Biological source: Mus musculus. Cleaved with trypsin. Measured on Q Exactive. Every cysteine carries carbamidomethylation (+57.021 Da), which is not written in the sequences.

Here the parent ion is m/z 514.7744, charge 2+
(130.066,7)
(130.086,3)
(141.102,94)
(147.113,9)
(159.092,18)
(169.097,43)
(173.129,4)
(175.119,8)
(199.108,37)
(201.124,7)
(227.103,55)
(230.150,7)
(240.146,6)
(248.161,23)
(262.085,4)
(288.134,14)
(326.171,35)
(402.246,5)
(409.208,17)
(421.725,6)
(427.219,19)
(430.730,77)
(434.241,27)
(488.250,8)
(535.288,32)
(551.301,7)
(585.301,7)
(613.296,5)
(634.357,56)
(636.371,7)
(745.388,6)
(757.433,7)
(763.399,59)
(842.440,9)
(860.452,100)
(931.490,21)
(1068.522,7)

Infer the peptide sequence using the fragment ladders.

Precursor neutral mass is 1027.534 Da (m/z 514.7744, charge state 2+).

y fragments, read from the C-terminus, starting with one water and one proton (19.018):
y1 147.113: +128.095 = K
y2 248.161: +101.048 = T
y3 434.241: +186.080 = W
y4 535.288: +101.047 = T
y5 634.357: +99.069 = V
y6 763.399: +129.042 = E
y7 860.452: +97.053 = P
y8 931.490: +71.038 = A
Gap between the last y ion and the whole peptide (MH+): 97.05 = P

The matched sequence, PAPEVTWTK, has a theoretical mass of 1027.534 Da.

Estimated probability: 0.99
Fragment matches:
mz,ion
130.086,y1-NH3
141.102,a2
147.113,y1
159.092,imm(W)
169.097,b2
173.129,int(VT-CO)
199.108,int(PE-CO)
201.124,int(VT)
227.103,int(PE)
230.150,y2-H2O
248.161,y2
288.134,int(TW)
326.171,int(PEV)
421.725,y7-H2O++
427.219,int(PEVT)
430.730,y7++
434.241,y3
488.250,int(VTWT)
535.288,y4
613.296,int(PEVTW)
634.357,y5
745.388,y6-H2O
763.399,y6
842.440,y7-H2O
860.452,y7
931.490,y8